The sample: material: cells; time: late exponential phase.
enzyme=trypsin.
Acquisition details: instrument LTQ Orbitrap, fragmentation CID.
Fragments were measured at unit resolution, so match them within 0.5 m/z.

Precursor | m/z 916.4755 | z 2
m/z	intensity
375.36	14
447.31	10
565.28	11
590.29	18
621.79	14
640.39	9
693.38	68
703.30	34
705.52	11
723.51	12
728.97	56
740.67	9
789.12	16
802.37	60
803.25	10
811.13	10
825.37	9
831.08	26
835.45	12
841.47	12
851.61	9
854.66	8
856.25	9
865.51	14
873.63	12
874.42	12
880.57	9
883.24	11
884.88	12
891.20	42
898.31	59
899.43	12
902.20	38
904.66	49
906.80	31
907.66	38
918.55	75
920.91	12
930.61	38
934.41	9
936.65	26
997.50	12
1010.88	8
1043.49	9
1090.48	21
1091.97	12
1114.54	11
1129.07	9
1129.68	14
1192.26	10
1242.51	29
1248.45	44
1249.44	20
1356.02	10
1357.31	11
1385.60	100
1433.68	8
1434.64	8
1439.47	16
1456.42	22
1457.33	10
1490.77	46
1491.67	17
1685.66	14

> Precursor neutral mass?
1830.936 Da, from (m/z − 1.00728) × 2.

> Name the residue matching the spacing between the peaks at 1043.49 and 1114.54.
gap=71.05; residue=alanine (A); residue mass=71.04

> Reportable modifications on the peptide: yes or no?
Modified: yes (propionamide on C6).

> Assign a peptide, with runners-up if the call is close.
DIFAPC[+71.0371]ALGAVINSGNAK (confidence 99%)

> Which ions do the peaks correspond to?
1385.60 y14
693.38 y14²⁺
802.37 y8
728.97 y15²⁺
907.66 precursor-H2O²⁺
930.61 y10
902.20 b8
703.30 y7
1242.51 b12
1456.42 y15
590.29 y6
789.12 b7
1685.66 b17
1114.54 y12
447.31 b4
1457.33 y15+i
803.25 y8+i
856.25 y9-NH3
1043.49 y11

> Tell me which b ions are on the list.
b4, b7, b8, b12 and b17.

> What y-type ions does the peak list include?
y6, y7, y8, y10, y11, y12, y14 and y15.

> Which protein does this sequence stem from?
Glu/Leu/Phe/Val dehydrogenase (CPZ25_019405, A0A4P9CF56), residues 229 to 246.

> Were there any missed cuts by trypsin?
The peptide contains none.